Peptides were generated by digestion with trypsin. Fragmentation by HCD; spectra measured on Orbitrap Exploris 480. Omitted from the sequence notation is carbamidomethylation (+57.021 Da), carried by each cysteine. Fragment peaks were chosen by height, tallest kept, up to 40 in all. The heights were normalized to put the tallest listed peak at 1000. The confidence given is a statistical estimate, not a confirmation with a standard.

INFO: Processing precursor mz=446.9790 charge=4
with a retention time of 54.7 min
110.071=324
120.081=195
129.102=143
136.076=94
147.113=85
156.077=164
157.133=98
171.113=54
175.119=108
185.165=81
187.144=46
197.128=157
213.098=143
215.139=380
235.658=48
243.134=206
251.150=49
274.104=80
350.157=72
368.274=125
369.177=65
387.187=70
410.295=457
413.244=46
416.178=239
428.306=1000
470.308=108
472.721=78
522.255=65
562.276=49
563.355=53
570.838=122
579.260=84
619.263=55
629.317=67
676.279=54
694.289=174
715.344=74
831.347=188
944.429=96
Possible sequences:
1) IEIGDTLVIHDTGAHGH | very strong
Elemental formula: C77H121N23O26 | Precursor mass error: +0.9 ppm
Peak annotations:
  110.071 imm(H)
  156.077 y1
  171.113 int(IG)
  213.098 y2
  215.139 a2
  243.134 b2
  251.150 int(IH)
  274.104 int(GDT)
  350.157 y3
  387.187 int(IGDT)
  413.244 b4
  416.178 y8^2+
  472.721 y9^2+
  522.255 y10^2+
  579.260 y6
  629.317 b6
  676.279 y7-18
  694.289 y7
  715.344 y14^2+
  831.347 y8
  944.429 y9